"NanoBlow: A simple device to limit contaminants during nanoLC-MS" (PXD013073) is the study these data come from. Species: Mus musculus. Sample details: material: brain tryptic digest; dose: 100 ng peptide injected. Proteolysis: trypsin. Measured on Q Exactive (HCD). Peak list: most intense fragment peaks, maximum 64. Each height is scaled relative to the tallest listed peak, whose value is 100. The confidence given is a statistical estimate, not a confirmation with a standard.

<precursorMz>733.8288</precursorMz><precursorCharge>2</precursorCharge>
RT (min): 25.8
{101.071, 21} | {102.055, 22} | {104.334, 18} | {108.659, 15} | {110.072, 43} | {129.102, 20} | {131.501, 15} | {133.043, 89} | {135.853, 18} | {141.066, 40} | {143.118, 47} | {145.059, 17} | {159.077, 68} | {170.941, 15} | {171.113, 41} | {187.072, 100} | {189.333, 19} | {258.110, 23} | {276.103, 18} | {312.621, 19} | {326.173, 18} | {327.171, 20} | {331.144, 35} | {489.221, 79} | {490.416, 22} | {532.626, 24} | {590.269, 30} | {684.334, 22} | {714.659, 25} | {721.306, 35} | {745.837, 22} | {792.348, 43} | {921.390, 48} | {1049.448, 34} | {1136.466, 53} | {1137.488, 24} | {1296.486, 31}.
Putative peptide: AVC[Carbamidomethyl]SQEAMTGPC[Carbamidomethyl]R
Match confidence: probable, 90%
Formula: C56H95N19O21S3
Theoretical neutral mass: 1465.6112 Da
Share of listed intensity explained: 43%
Backbone bonds with an ion: 8 of 12
Observed mass: 1465.643 Da
Identified fragments:
{101.071, 21} immonium Q | {102.055, 22} immonium E | {104.334, 18} ? | {108.659, 15} ? | {110.072, 43} ? | {129.102, 20} ? | {131.501, 15} ? | {133.043, 89} immonium C(cam) | {135.853, 18} ? | {141.066, 40} ? | {143.118, 47} a2+ | {145.059, 17} ? | {159.077, 68} ? | {170.941, 15} ? | {171.113, 41} b2+ | {187.072, 100} ? | {189.333, 19} ? | {258.110, 23} ? | {276.103, 18} ? | {312.621, 19} ? | {326.173, 18} ? | {327.171, 20} ? | {331.144, 35} b3+ | {489.221, 79} y4+ | {490.416, 22} ? | {532.626, 24} ? | {590.269, 30} y5+ | {684.334, 22} ? | {714.659, 25} ? | {721.306, 35} y6+ | {745.837, 22} ? | {792.348, 43} y7+ | {921.390, 48} y8+ | {1049.448, 34} y9+ | {1136.466, 53} ? | {1137.488, 24} ? | {1296.486, 31} ?.